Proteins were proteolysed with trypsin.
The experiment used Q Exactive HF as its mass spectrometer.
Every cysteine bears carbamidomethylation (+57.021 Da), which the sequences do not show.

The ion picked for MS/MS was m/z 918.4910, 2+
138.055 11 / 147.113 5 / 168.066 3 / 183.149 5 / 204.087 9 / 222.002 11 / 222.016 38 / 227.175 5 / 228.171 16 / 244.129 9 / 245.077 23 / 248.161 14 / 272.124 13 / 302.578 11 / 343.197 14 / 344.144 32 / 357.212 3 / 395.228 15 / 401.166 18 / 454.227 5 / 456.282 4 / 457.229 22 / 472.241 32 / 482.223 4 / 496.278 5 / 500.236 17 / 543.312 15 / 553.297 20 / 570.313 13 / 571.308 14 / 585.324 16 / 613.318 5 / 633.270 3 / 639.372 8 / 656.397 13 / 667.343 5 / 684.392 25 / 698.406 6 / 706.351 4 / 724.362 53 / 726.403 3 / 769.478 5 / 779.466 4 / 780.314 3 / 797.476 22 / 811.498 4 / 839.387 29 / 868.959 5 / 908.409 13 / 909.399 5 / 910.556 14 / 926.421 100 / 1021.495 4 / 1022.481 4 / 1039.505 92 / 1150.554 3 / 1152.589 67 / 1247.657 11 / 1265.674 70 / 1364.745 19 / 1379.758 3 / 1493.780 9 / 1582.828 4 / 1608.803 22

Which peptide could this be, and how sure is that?
1. VKDEVLLLSDGNGTFTK	0.99

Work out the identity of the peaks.
147.113 [y1], 248.161 [y2], 395.228 [y3], 496.278 [y4], 553.297 [y5], 667.343 [y6], 724.362 [y7], 839.387 [y8], 926.421 [y9], 1039.505 [y10], 1152.589 [y11], 1265.674 [y12], 1364.745 [y13], 1493.780 [y14], 1608.803 [y15], 868.959 [y16++], 228.171 [b2], 343.197 [b3], 472.241 [b4], 571.308 [b5], 684.392 [b6], 797.476 [b7], 910.556 [b8], 585.324 [b11++], 706.351 [y7-H2O], 908.409 [y9-H2O], 909.399 [y9-NH3], 1021.495 [y10-H2O], 1022.481 [y10-NH3], 1247.657 [y12-H2O], 454.227 [b4-H2O], 779.466 [b7-H2O], 543.312 [a5], 656.397 [a6], 769.478 [a7], 227.175 [internal-LL], 244.129 [internal-KD], 245.077 [internal-DE], 344.144 [internal-DEV], 457.229 [internal-DEVL]